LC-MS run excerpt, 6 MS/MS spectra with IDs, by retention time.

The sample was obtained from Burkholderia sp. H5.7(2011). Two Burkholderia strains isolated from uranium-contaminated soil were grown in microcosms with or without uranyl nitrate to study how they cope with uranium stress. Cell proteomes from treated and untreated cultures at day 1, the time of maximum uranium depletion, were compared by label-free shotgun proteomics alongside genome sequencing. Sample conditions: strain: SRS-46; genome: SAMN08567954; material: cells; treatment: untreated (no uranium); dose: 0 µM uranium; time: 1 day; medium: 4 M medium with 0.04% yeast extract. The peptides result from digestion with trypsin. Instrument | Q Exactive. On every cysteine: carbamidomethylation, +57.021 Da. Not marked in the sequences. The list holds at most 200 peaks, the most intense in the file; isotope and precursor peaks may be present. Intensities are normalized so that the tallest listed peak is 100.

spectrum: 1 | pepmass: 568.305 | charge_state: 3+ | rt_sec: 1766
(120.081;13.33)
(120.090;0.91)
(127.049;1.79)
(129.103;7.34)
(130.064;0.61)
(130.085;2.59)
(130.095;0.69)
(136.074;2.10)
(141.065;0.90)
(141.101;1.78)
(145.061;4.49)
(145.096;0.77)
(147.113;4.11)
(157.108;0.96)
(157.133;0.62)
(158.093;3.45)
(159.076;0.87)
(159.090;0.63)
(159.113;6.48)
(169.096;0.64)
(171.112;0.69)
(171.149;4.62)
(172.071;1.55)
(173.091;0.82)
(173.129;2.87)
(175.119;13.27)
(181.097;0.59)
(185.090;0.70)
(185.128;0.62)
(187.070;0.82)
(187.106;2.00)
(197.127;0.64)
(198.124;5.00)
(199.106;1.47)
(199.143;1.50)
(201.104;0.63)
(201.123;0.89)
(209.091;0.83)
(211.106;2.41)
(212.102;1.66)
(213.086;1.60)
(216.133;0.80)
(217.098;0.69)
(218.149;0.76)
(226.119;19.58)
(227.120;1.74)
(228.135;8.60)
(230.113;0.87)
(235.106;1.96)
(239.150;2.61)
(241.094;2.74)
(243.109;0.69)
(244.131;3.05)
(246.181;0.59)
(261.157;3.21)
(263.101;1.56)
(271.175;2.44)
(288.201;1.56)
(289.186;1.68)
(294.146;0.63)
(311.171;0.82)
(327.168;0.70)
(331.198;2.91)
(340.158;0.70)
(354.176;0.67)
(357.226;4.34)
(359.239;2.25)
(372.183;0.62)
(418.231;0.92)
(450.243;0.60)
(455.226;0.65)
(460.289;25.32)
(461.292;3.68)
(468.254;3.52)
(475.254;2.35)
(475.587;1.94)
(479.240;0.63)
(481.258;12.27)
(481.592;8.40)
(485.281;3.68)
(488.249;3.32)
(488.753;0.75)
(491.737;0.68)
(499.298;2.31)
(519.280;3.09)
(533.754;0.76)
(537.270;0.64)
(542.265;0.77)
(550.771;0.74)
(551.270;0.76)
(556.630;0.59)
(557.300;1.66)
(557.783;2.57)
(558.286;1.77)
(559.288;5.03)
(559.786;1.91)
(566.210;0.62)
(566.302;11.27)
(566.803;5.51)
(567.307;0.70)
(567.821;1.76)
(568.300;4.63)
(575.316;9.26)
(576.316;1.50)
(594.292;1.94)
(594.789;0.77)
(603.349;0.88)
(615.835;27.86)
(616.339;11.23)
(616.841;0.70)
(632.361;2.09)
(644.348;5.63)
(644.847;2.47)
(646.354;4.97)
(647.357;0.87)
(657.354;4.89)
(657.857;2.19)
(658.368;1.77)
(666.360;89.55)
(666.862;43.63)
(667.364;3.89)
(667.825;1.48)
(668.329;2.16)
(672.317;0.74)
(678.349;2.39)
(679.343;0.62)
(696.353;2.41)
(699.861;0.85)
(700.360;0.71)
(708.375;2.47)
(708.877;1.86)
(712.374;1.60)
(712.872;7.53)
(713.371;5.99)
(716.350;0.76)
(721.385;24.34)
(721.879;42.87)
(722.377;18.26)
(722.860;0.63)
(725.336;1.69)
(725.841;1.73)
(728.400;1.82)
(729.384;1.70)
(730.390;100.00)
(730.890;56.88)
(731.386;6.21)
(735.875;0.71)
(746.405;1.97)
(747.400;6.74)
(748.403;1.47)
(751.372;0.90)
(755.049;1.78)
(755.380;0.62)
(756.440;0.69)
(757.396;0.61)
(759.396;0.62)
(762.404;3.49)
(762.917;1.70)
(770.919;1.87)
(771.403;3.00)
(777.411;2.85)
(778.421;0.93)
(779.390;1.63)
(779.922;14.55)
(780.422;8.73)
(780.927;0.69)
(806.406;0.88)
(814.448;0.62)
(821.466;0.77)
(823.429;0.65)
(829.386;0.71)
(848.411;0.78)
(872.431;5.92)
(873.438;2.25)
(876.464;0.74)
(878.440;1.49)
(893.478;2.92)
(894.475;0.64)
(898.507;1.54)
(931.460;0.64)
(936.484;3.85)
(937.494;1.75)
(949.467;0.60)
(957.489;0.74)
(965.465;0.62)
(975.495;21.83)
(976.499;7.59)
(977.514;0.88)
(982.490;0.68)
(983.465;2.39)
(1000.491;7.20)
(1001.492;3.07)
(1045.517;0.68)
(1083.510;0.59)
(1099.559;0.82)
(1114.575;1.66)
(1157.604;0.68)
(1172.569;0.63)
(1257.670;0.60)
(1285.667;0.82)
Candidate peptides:
1) GSVQTVRPMTADTALR | 0.99
Ion assignments:
m/z 175.119: y1
m/z 288.201: y2
m/z 359.239: y3
m/z 460.289: y4
m/z 575.316: y5
m/z 646.354: y6
m/z 747.400: y7
m/z 878.440: y8
m/z 975.495: y9
m/z 488.249: y9(2+)
m/z 566.302: y10(2+)
m/z 615.835: y11(2+)
m/z 666.360: y12(2+)
m/z 730.390: y13(2+)
m/z 779.922: y14(2+)
m/z 145.061: b2
m/z 244.131: b3
m/z 728.400: b7
m/z 157.108: y1-18
m/z 158.093: y1-17
m/z 271.175: y2-17
m/z 557.300: y5-18
m/z 729.384: y7-18
m/z 957.489: y9-18
m/z 1114.575: y10-17
m/z 557.783: y10-17(2+)
m/z 657.354: y12-18(2+)
m/z 721.385: y13-18(2+)
m/z 721.879: y13-17(2+)
m/z 770.919: y14-18(2+)
m/z 771.403: y14-17(2+)
m/z 127.049: b2-18
m/z 226.119: b3-18
m/z 354.176: b4-18
m/z 455.226: b5-18
m/z 216.133: a3
m/z 568.300: precursor(3+)
m/z 145.096: TA-28 internal
m/z 157.133: AL-28 internal
m/z 159.076: AD-28 internal
m/z 159.113: SV-28 internal
m/z 169.096: SV-18 internal
m/z 173.091: TA internal
m/z 173.129: TV-28 internal
m/z 185.128: AL internal
m/z 187.070: AD internal
m/z 187.106: SV internal
m/z 201.123: TV internal
m/z 212.102: QT-18 internal
m/z 228.135: VQ internal
m/z 230.113: QT internal
m/z 357.226: TVR internal
m/z 485.281: QTVR internal
m/z 227.120: b3-18 iso1
m/z 461.292: y4 iso1
m/z 488.753: y9(2+) iso1
m/z 558.286: y10-17(2+) iso1
m/z 566.803: y10(2+) iso1
m/z 567.307: y10(2+) iso2
m/z 576.316: y5 iso1
m/z 616.339: y11(2+) iso1
m/z 616.841: y11(2+) iso2
m/z 647.357: y6 iso1
m/z 657.857: y12-18(2+) iso1
m/z 666.862: y12(2+) iso1
m/z 667.364: y12(2+) iso2
m/z 722.377: y13-17(2+) iso1
m/z 730.890: y13(2+) iso1
m/z 731.386: y13(2+) iso2
m/z 748.403: y7 iso1
m/z 780.422: y14(2+) iso1
m/z 780.927: y14(2+) iso2
m/z 976.499: y9 iso1

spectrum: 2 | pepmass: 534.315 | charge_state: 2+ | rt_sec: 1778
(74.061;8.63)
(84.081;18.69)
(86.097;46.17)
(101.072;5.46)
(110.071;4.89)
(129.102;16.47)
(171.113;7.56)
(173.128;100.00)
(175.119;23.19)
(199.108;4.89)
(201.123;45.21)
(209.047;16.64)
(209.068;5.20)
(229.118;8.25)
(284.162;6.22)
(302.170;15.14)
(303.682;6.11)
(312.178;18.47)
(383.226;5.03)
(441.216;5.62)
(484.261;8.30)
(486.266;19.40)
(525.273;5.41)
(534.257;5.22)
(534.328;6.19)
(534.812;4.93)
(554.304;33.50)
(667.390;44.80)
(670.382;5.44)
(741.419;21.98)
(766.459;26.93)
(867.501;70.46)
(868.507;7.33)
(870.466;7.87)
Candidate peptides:
1) TVTVLIEHR | 0.99
Ion assignments:
m/z 175.119: y1
m/z 312.178: y2
m/z 441.216: y3
m/z 554.304: y4
m/z 667.390: y5
m/z 766.459: y6
m/z 867.501: y7
m/z 201.123: b2
m/z 302.170: b3
m/z 284.162: b3-18
m/z 383.226: b4-18
m/z 74.061: a1
m/z 173.128: a2
m/z 86.097: immonium L/I
m/z 110.071: immonium H
m/z 868.507: y7 iso1

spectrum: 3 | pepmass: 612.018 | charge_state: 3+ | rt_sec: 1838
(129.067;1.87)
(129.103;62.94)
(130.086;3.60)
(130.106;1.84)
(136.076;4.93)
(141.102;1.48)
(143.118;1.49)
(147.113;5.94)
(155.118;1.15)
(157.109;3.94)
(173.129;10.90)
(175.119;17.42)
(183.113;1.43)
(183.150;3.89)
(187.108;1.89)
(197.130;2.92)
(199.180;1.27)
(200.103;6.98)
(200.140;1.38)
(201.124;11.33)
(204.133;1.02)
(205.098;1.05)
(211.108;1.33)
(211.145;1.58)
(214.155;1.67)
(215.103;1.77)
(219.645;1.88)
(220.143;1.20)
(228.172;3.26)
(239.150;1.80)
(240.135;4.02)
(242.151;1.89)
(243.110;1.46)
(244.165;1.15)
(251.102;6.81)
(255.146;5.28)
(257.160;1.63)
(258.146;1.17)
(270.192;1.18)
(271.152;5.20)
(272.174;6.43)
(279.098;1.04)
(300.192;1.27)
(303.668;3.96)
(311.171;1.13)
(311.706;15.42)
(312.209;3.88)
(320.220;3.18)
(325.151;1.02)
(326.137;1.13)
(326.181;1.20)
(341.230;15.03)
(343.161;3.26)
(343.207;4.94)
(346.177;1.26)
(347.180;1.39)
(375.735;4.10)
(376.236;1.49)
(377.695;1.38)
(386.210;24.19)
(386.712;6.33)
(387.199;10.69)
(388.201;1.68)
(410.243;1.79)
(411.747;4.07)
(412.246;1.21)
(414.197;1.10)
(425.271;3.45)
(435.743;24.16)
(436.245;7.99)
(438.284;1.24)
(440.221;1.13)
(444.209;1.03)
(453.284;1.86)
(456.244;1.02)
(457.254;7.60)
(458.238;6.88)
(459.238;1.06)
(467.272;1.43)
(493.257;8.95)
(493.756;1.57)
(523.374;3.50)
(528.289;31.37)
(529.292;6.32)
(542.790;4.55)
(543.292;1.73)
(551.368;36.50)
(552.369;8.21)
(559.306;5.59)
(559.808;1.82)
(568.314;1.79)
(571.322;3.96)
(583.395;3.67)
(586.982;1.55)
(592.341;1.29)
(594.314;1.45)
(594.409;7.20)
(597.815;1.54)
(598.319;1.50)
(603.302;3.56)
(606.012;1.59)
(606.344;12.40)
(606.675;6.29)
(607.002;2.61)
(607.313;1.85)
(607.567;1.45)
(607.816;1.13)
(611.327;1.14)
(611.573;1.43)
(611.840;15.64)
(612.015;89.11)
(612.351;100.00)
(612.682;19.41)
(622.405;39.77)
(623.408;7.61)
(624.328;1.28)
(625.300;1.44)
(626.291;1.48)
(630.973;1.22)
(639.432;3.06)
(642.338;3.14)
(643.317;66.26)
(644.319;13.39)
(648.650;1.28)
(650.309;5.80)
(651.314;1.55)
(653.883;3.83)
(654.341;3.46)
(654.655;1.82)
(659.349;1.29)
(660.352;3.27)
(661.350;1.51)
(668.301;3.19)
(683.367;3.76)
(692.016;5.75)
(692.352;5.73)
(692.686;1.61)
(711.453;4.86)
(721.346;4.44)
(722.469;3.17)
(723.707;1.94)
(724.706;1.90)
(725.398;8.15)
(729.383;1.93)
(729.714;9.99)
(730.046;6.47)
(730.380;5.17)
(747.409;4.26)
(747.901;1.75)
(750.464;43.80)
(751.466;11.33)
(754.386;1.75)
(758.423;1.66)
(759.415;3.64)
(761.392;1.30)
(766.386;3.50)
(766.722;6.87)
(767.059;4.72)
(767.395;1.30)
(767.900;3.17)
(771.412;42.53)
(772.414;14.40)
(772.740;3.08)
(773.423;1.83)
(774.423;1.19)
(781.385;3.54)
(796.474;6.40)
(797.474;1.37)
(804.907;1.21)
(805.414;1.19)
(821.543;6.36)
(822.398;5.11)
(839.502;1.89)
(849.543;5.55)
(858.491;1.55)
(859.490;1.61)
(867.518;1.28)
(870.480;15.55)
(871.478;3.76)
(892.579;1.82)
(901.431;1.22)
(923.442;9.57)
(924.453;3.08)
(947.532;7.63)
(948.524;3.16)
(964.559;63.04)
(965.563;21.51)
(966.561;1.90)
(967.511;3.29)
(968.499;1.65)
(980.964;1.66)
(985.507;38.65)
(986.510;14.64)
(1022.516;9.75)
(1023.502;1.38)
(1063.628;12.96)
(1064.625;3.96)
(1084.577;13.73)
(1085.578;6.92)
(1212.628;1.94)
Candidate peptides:
1) RIAPLAQVDVKDANAPR | 0.99
Ion assignments:
m/z 175.119: y1
m/z 272.174: y2
m/z 343.207: y3
m/z 457.254: y4
m/z 528.289: y5
m/z 643.317: y6
m/z 771.412: y7
m/z 386.210: y7(2+)
m/z 870.480: y8
m/z 435.743: y8(2+)
m/z 985.507: y9
m/z 493.257: y9(2+)
m/z 1084.577: y10
m/z 542.790: y10(2+)
m/z 1212.628: y11
m/z 642.338: y12(2+)
m/z 747.409: y14(2+)
m/z 270.192: b2
m/z 341.230: b3
m/z 438.284: b4
m/z 219.645: b4(2+)
m/z 551.368: b5
m/z 622.405: b6
m/z 311.706: b6(2+)
m/z 750.464: b7
m/z 375.735: b7(2+)
m/z 425.271: b8(2+)
m/z 964.559: b9
m/z 1063.628: b10
m/z 653.883: b12(2+)
m/z 157.109: y1-18
m/z 255.146: y2-17
m/z 326.181: y3-17
m/z 440.221: y4-17
m/z 626.291: y6-17
m/z 754.386: y7-17
m/z 377.695: y7-17(2+)
m/z 597.815: y11-18(2+)
m/z 947.532: b9-17
m/z 523.374: a5
m/z 594.409: a6
m/z 722.469: a7
m/z 606.012: precursor-18(3+)
m/z 606.344: precursor-17(3+)
m/z 612.015: precursor(3+)
m/z 183.150: PL-28 internal
m/z 187.108: VD-28 internal
m/z 200.103: AQ internal
m/z 211.145: PL internal
m/z 215.103: VD internal
m/z 228.172: VK internal
m/z 343.161: QVD internal
m/z 410.243: PLAQ internal
m/z 414.197: AQVD internal
m/z 312.209: b6(2+) iso1
m/z 376.236: b7(2+) iso1
m/z 386.712: y7(2+) iso1
m/z 436.245: y8(2+) iso1
m/z 493.756: y9(2+) iso1
m/z 529.292: y5 iso1
m/z 543.292: y10(2+) iso1
m/z 552.369: b5 iso1
m/z 598.319: y11-18(2+) iso1
m/z 606.675: precursor-17(3+) iso1
m/z 612.351: precursor(3+) iso1
m/z 612.682: precursor(3+) iso2
m/z 623.408: b6 iso1
m/z 644.319: y6 iso1
m/z 751.466: b7 iso1
m/z 772.414: y7 iso1
m/z 773.423: y7 iso2
m/z 774.423: y7 iso3
m/z 871.478: y8 iso1
m/z 965.563: b9 iso1
m/z 966.561: b9 iso2
m/z 986.510: y9 iso1
m/z 1064.625: b10 iso1
m/z 1085.578: y10 iso1

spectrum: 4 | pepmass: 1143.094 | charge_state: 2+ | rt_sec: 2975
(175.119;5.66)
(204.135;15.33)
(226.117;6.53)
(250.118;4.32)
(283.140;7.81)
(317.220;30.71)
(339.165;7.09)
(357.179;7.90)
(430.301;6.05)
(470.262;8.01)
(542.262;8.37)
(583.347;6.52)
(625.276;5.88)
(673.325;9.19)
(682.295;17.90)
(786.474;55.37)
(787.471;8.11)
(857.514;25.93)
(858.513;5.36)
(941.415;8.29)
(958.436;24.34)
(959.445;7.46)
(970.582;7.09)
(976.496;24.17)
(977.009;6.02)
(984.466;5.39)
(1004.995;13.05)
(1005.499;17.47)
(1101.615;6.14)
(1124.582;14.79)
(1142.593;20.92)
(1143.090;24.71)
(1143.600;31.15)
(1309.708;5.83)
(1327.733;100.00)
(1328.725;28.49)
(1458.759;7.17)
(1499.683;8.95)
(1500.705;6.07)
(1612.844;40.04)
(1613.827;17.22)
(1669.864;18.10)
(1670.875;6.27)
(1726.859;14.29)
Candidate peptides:
1) YLGPQGGPGMPEMLAPTSAIIGK | 0.99
Ion assignments:
m/z 204.135: y2
m/z 317.220: y3
m/z 430.301: y4
m/z 786.474: y8
m/z 857.514: y9
m/z 970.582: y10
m/z 1101.615: y11
m/z 1327.733: y13
m/z 1458.759: y14
m/z 1612.844: y16
m/z 1669.864: y17
m/z 1726.859: y18
m/z 976.496: y20(2+)
m/z 1004.995: y21(2+)
m/z 673.325: b7
m/z 958.436: b10
m/z 1499.683: b15
m/z 1309.708: y13-18
m/z 542.262: b5-17
m/z 941.415: b10-17
m/z 226.117: PQ internal
m/z 283.140: GPQ internal
m/z 787.471: y8 iso1
m/z 858.513: y9 iso1
m/z 959.445: b10 iso1
m/z 1005.499: y21(2+) iso1
m/z 1328.725: y13 iso1
m/z 1670.875: y17 iso1

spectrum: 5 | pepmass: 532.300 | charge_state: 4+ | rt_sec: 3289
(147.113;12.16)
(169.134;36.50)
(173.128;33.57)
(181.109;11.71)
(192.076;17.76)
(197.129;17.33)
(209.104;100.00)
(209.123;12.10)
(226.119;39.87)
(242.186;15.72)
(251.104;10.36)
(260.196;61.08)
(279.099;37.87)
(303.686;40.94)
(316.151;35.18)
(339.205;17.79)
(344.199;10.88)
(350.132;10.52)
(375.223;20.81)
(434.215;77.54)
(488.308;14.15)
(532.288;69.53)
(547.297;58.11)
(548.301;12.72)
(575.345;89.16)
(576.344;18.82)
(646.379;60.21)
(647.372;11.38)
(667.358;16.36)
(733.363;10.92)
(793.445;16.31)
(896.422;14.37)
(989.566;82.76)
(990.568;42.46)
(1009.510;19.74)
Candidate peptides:
1) AHPQIADYLKPVFASLDLK | 0.99
Ion assignments:
m/z 147.113: y1
m/z 260.196: y2
m/z 375.223: y3
m/z 488.308: y4
m/z 575.345: y5
m/z 646.379: y6
m/z 793.445: y7
m/z 989.566: y9
m/z 209.104: b2
m/z 434.215: b4
m/z 547.297: b5
m/z 733.363: b7
m/z 896.422: b8
m/z 1009.510: b9
m/z 667.358: b12(2+)
m/z 242.186: y2-18
m/z 181.109: a2
m/z 169.134: PV-28 internal
m/z 197.129: PV internal
m/z 226.119: PQ internal
m/z 251.104: DY-28 internal
m/z 279.099: DY internal
m/z 316.151: SLD internal
m/z 339.205: PQI internal
m/z 344.199: PVF internal
m/z 350.132: ADY internal
m/z 548.301: b5 iso1
m/z 576.344: y5 iso1
m/z 990.568: y9 iso1

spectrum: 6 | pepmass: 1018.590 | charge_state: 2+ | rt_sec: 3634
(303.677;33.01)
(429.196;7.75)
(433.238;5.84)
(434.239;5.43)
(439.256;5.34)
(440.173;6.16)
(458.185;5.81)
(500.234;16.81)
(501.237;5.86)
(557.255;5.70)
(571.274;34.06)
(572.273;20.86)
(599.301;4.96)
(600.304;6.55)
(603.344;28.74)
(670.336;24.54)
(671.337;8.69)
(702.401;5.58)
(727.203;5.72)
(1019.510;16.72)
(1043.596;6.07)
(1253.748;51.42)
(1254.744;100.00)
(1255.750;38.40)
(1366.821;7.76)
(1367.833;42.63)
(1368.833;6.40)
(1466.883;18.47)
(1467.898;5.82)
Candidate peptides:
1) ADIEAAVLPLLDLVGLSAQK | 0.90
Ion assignments:
m/z 433.238: y4
m/z 603.344: y6
m/z 702.401: y7
m/z 1043.596: y10
m/z 1253.748: y12
m/z 1366.821: y13
m/z 429.196: b4
m/z 500.234: b5
m/z 571.274: b6
m/z 670.336: b7
m/z 439.256: PLLD internal
m/z 501.237: b5 iso1
m/z 572.273: b6 iso1
m/z 671.337: b7 iso1